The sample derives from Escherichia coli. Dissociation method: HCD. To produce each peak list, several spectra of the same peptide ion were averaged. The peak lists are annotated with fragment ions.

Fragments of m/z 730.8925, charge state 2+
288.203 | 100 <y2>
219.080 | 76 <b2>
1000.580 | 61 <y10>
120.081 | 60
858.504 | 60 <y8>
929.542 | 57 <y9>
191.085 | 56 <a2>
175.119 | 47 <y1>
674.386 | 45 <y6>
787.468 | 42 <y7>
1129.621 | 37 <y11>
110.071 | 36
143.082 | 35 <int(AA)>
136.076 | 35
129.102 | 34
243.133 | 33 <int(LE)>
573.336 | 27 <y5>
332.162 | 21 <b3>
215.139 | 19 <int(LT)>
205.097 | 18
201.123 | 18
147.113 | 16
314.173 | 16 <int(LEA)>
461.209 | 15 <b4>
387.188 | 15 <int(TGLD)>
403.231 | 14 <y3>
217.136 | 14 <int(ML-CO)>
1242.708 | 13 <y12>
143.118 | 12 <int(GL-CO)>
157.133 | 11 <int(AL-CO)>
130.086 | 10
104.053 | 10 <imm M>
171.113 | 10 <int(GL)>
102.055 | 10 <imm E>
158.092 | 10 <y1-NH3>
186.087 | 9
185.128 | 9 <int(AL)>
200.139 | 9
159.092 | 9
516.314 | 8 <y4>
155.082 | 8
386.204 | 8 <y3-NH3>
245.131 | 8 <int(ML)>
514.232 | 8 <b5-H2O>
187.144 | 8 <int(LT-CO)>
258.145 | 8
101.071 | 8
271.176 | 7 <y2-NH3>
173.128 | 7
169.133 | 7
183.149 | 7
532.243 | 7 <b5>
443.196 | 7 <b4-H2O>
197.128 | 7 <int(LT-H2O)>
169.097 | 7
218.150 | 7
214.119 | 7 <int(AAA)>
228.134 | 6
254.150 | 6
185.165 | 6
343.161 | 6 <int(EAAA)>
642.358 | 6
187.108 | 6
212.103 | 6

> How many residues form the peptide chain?
14 residues long.

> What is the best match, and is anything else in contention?
SMLEAAALTGLDLR - 99%

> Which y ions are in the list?
y1, y2, y3, y4, y5, y6, y7, y8, y9, y10, y11 and y12.

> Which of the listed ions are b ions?
b2, b3, b4 and b5.